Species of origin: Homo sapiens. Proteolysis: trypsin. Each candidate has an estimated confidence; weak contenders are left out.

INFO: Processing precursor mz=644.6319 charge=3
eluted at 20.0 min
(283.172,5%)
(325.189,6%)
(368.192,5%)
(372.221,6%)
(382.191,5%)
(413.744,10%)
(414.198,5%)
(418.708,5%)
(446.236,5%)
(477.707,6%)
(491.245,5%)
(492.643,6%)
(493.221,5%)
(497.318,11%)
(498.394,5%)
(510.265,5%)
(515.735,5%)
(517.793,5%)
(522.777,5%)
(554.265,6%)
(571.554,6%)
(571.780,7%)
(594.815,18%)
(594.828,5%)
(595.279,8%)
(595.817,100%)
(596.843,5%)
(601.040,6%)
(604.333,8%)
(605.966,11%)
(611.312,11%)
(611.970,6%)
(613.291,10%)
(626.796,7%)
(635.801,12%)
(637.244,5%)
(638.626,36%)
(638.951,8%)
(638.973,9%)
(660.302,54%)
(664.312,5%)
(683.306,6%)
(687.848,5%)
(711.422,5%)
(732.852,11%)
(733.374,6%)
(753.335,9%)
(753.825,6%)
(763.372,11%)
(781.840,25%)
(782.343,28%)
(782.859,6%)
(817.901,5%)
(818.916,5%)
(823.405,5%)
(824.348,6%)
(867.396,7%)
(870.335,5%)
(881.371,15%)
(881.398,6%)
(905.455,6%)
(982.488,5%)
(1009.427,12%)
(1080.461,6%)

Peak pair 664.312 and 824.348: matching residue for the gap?
The step is 160.036; cysteine (C) with carbamidomethylation has residue mass 160.031 and matches it.

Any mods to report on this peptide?
Yes. Modification list: carbamidomethylation on C15 and phosphorylation on S16.

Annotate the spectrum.
- internal PAAAG, 368.192
- y4, 497.318
- b7-H2O, 595.279
- y13-H3PO4++, 611.312
- parent-H3PO4+++, 611.970
- b7, 613.291
- parent-H2O+++, 638.626
- parent-NH3+++, 638.951
- y13++, 660.302
- y5, 664.312
- y16-H3PO4++, 732.852
- y15++, 753.335
- b9-H2O, 763.372
- y16++, 781.840
- y16++ isotope, 782.343
- y18-H3PO4++, 817.901
- y6, 824.348
- y7, 881.371
- b11-H2O, 905.455
- y10-H3PO4, 982.488
- y9, 1009.427
- y10, 1080.461

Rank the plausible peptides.
#1 QAGIGGEPAAAGAGC[+57.0215]S[+79.9663]PRPK (confidence 99%)

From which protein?
Male-specific lethal 1 homolog (MSL1, Q68DK7), residues 111 to 130.

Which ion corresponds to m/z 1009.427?
m/z: 1009.427 | Ion: y9 | Description: the last 9 residues (GAGCSPRPK), charge 1+